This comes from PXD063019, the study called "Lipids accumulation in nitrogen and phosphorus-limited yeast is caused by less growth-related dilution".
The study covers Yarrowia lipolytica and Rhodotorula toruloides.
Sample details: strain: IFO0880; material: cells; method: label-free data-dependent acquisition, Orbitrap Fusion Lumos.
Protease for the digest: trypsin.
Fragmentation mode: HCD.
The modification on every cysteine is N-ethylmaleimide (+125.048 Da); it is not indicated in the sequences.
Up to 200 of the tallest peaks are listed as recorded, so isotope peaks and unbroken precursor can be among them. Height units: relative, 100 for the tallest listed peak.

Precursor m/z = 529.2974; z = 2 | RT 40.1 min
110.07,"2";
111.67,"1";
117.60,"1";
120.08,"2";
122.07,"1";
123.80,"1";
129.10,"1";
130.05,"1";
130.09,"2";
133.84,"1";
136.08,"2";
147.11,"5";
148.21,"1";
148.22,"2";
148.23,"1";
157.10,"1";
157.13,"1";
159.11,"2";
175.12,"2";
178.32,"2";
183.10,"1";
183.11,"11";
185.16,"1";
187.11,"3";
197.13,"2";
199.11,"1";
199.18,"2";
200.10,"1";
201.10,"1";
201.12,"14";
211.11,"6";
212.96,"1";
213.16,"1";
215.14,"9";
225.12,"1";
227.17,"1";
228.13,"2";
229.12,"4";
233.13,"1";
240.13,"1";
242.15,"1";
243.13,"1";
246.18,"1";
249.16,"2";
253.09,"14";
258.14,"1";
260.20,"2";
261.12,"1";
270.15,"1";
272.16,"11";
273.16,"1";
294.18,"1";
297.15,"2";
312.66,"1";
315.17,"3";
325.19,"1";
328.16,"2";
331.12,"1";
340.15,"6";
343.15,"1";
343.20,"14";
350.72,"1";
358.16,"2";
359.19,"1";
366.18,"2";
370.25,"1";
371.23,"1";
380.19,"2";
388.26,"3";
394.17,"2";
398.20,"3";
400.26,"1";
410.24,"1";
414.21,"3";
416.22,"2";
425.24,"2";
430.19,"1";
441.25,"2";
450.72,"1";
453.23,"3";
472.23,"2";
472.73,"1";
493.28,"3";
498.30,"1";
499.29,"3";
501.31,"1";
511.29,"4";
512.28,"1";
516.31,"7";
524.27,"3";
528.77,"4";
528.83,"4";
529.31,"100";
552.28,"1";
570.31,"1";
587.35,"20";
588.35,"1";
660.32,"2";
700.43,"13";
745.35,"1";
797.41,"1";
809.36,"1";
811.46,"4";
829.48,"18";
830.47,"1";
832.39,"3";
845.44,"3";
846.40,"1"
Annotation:
y(1) +K 147.11
y(2) +I 260.20
y(3) +Q 388.26
y(4) +Q 516.31
y(5) +A 587.35
y(5) 2+ 294.18
y(6) +L 700.43
y(6) 2+ 350.72
y(7) +E 829.48
b(2) +EV 229.12
b(3) +E 358.16
y(1)-H2O 129.10
y(1)-NH3 130.09
y(3)-H2O 370.25
y(3)-NH3 371.23
y(4)-H2O 498.30
y(4)-NH3 499.29
y(7)-H2O 811.46
b(2)-H2O 211.11
b(3)-H2O 340.15
b(4)-H2O 453.23
b(5)-H2O 524.27
a(2) 201.12
internal AQ 200.10
internal EL-CO 215.14
internal EL-H2O 225.12
internal QI 242.15
internal EL 243.13
internal AQQ 328.16
internal LAQQ 441.25
y(5) isotope 588.35
Shortlist:
1) EVELAQQIK, very strong
Elemental formula: C46H80N12O16 | Residues whose order the peaks leave open: E1-V2